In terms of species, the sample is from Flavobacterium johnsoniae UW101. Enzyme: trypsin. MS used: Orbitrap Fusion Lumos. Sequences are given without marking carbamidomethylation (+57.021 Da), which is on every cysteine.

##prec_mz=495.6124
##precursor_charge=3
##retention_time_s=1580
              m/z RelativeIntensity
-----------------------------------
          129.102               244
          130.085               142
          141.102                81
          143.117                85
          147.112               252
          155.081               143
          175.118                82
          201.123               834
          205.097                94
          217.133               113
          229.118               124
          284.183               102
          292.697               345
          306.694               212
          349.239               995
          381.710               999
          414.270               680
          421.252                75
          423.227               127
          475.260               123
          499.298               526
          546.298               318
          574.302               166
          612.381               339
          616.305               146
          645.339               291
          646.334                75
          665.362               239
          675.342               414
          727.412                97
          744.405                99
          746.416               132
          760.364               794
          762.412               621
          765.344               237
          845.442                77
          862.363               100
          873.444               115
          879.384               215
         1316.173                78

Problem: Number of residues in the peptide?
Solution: 13 residues in total.

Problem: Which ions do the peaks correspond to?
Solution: 147.112 = y1 | 414.270 = y4 | 574.302 = y5 | 645.339 = y6 | 760.364 = y7 | 873.444 = y8 | 499.298 = b4 | 612.381 = b5 | 306.694 = b5^2+ | 129.102 = y1-H2O | 130.085 = y1-NH3

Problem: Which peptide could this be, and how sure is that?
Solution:
#1 VRKDIIDACPGIK | confident, 99%

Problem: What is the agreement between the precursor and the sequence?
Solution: From the calculated m/z, 495.6133, an error of -1.8 ppm follows.

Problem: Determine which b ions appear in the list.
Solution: b4 and b5.